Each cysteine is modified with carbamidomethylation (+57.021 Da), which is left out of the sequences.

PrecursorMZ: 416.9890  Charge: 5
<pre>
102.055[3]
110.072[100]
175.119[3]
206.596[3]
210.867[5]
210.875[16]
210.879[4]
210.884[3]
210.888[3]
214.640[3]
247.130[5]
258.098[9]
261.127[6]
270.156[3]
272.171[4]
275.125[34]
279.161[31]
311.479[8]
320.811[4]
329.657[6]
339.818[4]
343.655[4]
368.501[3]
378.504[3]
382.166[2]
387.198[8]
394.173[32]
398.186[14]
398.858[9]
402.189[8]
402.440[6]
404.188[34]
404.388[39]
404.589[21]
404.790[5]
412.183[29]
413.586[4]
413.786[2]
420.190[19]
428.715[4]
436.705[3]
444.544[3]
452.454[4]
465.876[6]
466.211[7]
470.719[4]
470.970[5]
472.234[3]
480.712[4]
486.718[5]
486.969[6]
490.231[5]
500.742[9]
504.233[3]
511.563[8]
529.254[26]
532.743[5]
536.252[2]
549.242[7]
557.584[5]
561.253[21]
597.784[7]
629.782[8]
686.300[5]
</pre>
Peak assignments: 561.25 [y9^2] | 629.78 [y10^2 +H] | 420.19 [y10^3] | 465.88 [y11^3 +H] | 511.56 [y12^3 +H] | 275.13 [b2 +HH] | 412.18 [b3 +H] | 206.60 [b3^2] | 549.24 [b4 +H] | 686.30 [b5 +H] | 343.66 [b5^2] | 480.71 [b7^2 +HH] | 320.81 [b7^3] | 394.17 [b3-H2O] | 247.13 [a2] | 413.59 [precursor-NH3^5] | 110.07 [imm. H] | 413.79 [precursor-NH3^5 13C] | 466.21 [y11^3 13C]
Call: HHHHHHHHHHRHSSSH
Conf.: 90%
Modified residues: none | Elemental formula: C87H113N43O20 | Theoretical neutral mass: 2079.9147 Da | Share of listed intensity explained: 46%

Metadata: Species: Homo sapiens. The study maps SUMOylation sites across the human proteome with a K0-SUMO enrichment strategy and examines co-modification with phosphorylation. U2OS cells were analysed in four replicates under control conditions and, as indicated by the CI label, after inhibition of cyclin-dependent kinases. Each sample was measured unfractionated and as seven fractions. Sample conditions: strain: U2OS; material: cells; extract: SUMO-modified peptides enriched; method: Q Exactive HF, fractionated; fraction: fraction 3. The fragmentation method was HCD.